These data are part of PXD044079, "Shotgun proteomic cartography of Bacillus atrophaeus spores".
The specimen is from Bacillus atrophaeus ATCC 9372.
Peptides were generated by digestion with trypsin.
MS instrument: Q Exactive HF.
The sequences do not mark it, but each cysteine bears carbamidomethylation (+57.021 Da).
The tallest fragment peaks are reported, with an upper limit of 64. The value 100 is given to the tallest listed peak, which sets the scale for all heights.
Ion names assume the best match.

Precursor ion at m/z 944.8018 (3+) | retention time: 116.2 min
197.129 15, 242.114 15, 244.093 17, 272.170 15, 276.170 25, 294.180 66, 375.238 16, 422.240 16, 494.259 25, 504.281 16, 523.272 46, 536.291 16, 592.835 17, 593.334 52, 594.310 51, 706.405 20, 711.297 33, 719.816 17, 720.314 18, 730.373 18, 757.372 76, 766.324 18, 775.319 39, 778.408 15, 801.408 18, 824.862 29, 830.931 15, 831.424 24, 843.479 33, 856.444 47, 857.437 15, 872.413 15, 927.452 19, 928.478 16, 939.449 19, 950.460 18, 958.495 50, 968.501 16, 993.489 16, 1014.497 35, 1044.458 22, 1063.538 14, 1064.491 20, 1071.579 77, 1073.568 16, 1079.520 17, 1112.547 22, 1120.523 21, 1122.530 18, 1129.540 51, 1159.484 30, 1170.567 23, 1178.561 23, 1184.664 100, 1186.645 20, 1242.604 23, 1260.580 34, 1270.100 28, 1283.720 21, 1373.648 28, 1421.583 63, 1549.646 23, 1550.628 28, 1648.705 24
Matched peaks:
242.11  b3-18
244.09  internal DQ
276.17  y2-18
294.18  y2
422.24  y7^2
494.26  y4
536.29  y9^2
592.84  y10^2
593.33  y5
706.41  y6
711.30  b14^2
766.32  b15-18^2
775.32  b15^2
824.86  b16^2
843.48  y7
872.41  b9
958.50  y8
1044.46  b11
1071.58  y9
1120.52  b21^2
1159.48  b12
1184.66  y10
1270.10  b24^2
1283.72  y11
1421.58  b14
1549.65  b15
1648.71  b16
Candidates: {"STAGDNRLGGDDFDQVIIDHLVAEFK": 0.99}
Modified residues: none | Molecular formula: C123H190N34O43 | Calculated monoisotopic mass: 2831.3726 Da | Mass error: +3.9 ppm | Organism: Bacillus atrophaeus | Measured neutral mass: 2831.384 Da